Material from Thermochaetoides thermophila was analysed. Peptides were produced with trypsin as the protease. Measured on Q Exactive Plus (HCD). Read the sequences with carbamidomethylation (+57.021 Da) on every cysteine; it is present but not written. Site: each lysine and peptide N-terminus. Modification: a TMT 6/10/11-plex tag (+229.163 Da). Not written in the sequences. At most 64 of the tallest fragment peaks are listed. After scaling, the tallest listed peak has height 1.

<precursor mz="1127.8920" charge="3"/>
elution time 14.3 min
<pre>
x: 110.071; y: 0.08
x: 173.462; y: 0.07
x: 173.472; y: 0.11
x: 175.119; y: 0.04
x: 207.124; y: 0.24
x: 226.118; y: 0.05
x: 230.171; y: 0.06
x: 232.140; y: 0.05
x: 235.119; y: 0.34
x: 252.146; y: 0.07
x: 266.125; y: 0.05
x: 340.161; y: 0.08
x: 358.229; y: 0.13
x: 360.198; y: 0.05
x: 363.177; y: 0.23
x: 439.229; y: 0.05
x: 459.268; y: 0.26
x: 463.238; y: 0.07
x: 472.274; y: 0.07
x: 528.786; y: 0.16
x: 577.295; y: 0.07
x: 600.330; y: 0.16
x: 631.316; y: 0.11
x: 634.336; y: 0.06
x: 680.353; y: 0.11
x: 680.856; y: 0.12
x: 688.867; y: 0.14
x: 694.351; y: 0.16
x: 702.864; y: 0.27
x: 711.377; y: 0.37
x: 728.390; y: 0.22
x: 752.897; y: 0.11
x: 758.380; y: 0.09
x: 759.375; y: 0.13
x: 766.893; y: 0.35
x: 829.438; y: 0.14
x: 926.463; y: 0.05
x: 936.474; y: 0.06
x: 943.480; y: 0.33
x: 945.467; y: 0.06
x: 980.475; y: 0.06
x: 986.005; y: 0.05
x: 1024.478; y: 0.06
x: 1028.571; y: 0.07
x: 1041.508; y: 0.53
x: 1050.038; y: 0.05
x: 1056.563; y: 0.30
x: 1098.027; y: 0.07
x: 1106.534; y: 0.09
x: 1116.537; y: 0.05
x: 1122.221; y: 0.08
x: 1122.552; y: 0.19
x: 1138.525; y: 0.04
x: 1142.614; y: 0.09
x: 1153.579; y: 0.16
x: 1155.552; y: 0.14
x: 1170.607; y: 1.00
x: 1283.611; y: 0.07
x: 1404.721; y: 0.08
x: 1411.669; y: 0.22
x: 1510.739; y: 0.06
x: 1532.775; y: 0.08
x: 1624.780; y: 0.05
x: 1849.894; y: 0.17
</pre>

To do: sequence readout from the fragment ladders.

Taking the precursor at m/z 1127.8920 with its charge of 3+, we get a neutral mass of 3380.654 Da.

y series, C-terminal end first, starting from the mass of water plus a proton (19.018):
y1 175.119: +156.101 = R
y2 232.140: +57.021 = G
y3 360.198: +128.058 = Q
y4 459.268: +99.070 = V
y6 631.316: +172.048 = a mass that would fit D + G
y7 759.375: +128.059 = Q
y? 1041.508: +282.133 = a stretch that the mass alone does not identify
y? 1155.552: +114.044 = N
y? 1283.611: +128.059 = Q
y? 1411.669: +128.058 = a mass that would fit Q, or A + G
y? 1510.739: +99.070 = V
y? 1624.780: +114.041 = N
y? 1849.894: +225.114 = a mass that would fit P + Q
From: last y ion; to: whole peptide (MH+); difference: 1531.77 = a stretch that the mass alone does not identify

From the N-terminus, the b series, with one proton (1.007) as its origin:
b1 358.229: +357.222 = Q with the terminal +229.16
b2 472.274: +114.045 = N
b3 600.330: +128.056 = Q
b4 728.390: +128.060 = Q
b5 829.438: +101.048 = T
b6 943.480: +114.042 = N
b7 1056.563: +113.083 = L/I
b8 1170.607: +114.044 = N
b10 1404.721: +234.114 = a mass that would fit A + Y, or F + S, or H + P
b11 1532.775: +128.054 = Q

Combined: QNQQTNLN{234.114}Q{225.114}NV{128.058}QN{282.133}Q{172.048}VQGR. These steps give only the mass of each gap. Mass does not tell L from I, so L stands for either.

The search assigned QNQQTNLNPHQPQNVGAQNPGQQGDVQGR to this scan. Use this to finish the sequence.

234.114 Da is PH, whose residues add up to 234.112.
225.114 Da is PQ, whose residues add up to 225.111.
128.058 Da is GA, whose residues add up to 128.059.
282.133 Da is PGQ, whose residues add up to 282.133.
172.048 Da is GD, whose residues add up to 172.048.
Whole peptide: calculated 3380.652 Da, measured 3380.654.

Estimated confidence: near certain, 99%
Annotated peaks: y1 (175.119), y2 (232.140), y3 (360.198), y4 (459.268), y6 (631.316), y7 (759.375), y10 (1041.508), y11 (1155.552), y12 (1283.611), y14 (1411.669), y15 (1510.739), y16 (1624.780), y18 (1849.894), y21++ (1106.534), b1 (358.229), b2 (472.274), b3 (600.330), b4 (728.390), b5 (829.438), b6 (943.480), b7 (1056.563), b8 (1170.607), b10 (1404.721), b10++ (702.864), b11 (1532.775), b11++ (766.893), b14++ (936.474), b15++ (986.005), b17++ (1050.038), y10-NH3 (1024.478), y11-NH3 (1138.525), y19-H2O++ (980.475), y21-NH3++ (1098.027), b8-NH3 (1153.579), b10-NH3++ (694.351), b11-NH3++ (758.380), a7 (1028.571), a8 (1142.614), precursor-NH3+++ (1122.221), internal PH-CO (207.124), internal QP (226.118), internal PH (235.119), internal HQ (266.125), internal PQN (340.161), internal PHQ (363.177), internal NLNP (439.229), imm. H (110.071), whole tag (230.171), precursor-NH3+++ M+1 (1122.552)